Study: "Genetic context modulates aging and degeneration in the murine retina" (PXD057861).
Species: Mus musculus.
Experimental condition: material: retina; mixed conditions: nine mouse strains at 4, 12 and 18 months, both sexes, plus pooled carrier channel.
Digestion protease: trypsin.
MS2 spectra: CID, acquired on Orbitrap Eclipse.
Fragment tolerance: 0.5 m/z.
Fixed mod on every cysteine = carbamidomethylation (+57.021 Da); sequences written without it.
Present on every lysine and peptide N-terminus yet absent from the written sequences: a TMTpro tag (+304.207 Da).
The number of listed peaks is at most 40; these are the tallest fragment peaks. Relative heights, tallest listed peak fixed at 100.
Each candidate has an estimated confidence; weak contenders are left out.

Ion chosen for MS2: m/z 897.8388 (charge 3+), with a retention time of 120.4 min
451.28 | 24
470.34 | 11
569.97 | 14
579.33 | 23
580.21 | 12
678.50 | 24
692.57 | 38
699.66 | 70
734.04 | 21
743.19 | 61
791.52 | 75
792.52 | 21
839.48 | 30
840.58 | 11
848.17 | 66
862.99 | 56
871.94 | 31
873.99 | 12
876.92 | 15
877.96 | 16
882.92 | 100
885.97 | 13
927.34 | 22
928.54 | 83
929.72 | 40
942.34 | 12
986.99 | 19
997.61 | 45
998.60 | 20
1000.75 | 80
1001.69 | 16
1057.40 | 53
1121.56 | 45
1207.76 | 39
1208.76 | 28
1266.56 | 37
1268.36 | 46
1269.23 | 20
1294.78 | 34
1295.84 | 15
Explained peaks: 451.28: y(1), 569.97: b(7)²⁺, 579.33: y(2), 580.21: y(2) isotope, 678.50: b(3), 692.57: y(3), 699.66: b(10)²⁺, 734.04: b(11)-H2O²⁺, 743.19: b(11)²⁺, 791.52: b(4) or b(12)²⁺, 839.48: y(4), 840.58: y(4) isotope, 848.17: b(13)²⁺, 882.92: y(14)²⁺, 927.34: b(15)²⁺, 928.54: b(5), 929.72: b(5) isotope, 997.61: y(6), 998.60: y(6) isotope, 1000.75: b(16)²⁺, 1057.40: b(17)²⁺, 1121.56: b(18)²⁺, 1207.76: y(8), 1208.76: y(8) isotope, 1294.78: y(9), 1295.84: y(9) isotope
Likeliest peptide: MELLHPLGSDSPITGFLQK
Assignment confidence: 0.99
Theoretical neutral mass: 2690.4963 Da; Error: -0.6 ppm; Matched intensity: 77%; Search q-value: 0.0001; Protein match: Methylmalonyl-CoA epimerase, mitochondrial (Mcee, Q9D1I5); Precursor neutral mass: 2690.495 Da